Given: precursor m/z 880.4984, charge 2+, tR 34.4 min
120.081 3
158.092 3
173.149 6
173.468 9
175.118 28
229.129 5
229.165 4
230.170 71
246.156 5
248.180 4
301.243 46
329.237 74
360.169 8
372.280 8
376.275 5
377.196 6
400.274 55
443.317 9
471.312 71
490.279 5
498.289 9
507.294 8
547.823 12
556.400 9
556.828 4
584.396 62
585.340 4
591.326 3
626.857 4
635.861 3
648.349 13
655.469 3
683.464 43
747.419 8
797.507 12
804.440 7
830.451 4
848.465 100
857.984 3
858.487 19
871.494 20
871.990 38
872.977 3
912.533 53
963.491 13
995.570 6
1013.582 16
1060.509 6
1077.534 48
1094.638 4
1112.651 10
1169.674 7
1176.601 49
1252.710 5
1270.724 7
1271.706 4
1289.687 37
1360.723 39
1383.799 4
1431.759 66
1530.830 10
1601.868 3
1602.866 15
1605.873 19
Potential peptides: {"(tmt)-VAALVNDTVGTLMAR": "99%"}
Modified residues: a TMT 6/10/11-plex tag on the N-terminus
Chemical formula: C73[13C]4H135N20[15N]O23S
Protein: Phosphotransferase (CTHT_0014980, G0S1V6)
Protein's organism: Chaetomium thermophilum
Precursor neutral mass: 1758.982 Da
Order not shown by the fragments: none
What each peak is:
m/z 158.092: y1-NH3
m/z 175.118: y1
m/z 229.129: y2-NH3
m/z 230.170: intact tag
m/z 246.156: y2
m/z 301.243: a1
m/z 329.237: b1
m/z 360.169: y3-NH3
m/z 372.280: a2
m/z 377.196: y3
m/z 400.274: b2
m/z 443.317: a3
m/z 471.312: b3
m/z 490.279: y4
m/z 556.400: a4
m/z 584.396: b4
m/z 591.326: y5
m/z 648.349: y6
m/z 655.469: a5
m/z 683.464: b5
m/z 747.419: y7
m/z 797.507: b6
m/z 830.451: y8-H2O
m/z 848.465: y8
m/z 871.494: p-H2O^2
m/z 871.990: p-NH3^2
m/z 912.533: b7
m/z 963.491: y9
m/z 995.570: b8-H2O
m/z 1013.582: b8
m/z 1060.509: y10-NH3
m/z 1077.534: y10
m/z 1094.638: b9-H2O
m/z 1112.651: b9
m/z 1169.674: b10
m/z 1176.601: y11
m/z 1252.710: b11-H2O
m/z 1270.724: b11
m/z 1289.687: y12
m/z 1360.723: y13
m/z 1383.799: b12
m/z 1431.759: y14

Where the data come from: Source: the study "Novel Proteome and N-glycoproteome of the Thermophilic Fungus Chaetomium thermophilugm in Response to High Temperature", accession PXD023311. The sample analysed here came from Thermochaetoides thermophila. Digestion: trypsin. For these measurements the instrument was Q Exactive Plus and fragmentation was done by HCD.